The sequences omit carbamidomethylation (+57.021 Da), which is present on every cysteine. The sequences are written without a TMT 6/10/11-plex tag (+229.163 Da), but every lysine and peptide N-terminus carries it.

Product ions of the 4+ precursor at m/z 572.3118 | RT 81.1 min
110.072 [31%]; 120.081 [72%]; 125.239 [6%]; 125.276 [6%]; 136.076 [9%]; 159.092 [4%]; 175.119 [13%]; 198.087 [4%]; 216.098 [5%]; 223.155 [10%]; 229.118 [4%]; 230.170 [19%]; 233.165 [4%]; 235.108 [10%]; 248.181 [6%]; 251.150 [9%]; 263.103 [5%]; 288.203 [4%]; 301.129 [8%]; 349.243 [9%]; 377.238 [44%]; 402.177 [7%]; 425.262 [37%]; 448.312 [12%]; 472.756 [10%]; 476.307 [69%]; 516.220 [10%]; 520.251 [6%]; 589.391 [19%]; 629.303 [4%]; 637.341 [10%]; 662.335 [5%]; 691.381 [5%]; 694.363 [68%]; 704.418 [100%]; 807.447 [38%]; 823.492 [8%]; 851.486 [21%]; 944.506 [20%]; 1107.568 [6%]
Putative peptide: FVIDFLNTYHIGPDHIR - almost certain
Modified residues: only the fixed ones
Chemical formula: C105[13C]4H161N26[15N]O27
Calculated mass: 2285.2160 Da
Backbone bonds with an ion: 13 of 16
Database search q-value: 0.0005
Observed mass: 2285.218 Da
Order taken from the database: L6-T8, P13-D14
Assignments: 110.072 = Imm-H; 120.081 = Imm-F; 136.076 = Imm-Y; 175.119 = y1; 198.087 = internal NT-18; 216.098 = internal NT; 223.155 = internal HI-28; 229.118 = internal ID; 230.170 = cleaved tag; 235.108 = internal DF-28; 251.150 = internal HI; 263.103 = internal DF; 288.203 = y2; 301.129 = internal YH; 349.243 = a1; 377.238 = b1; 402.177 = internal TYH; 425.262 = y3; 448.312 = a2; 472.756 = y8^2; 476.307 = b2; 516.220 = internal NTYH; 589.391 = b3; 637.341 = y5; 694.363 = y6; 704.418 = b4; 807.447 = y7; 823.492 = a5; 851.486 = b5; 944.506 = y8; 1107.568 = y9

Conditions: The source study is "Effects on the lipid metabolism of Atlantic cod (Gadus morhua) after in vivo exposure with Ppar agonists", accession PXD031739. The specimen is from Gadus morhua. The sample was digested using trypsin. Mass spectrometer Q Exactive, fragmentation HCD.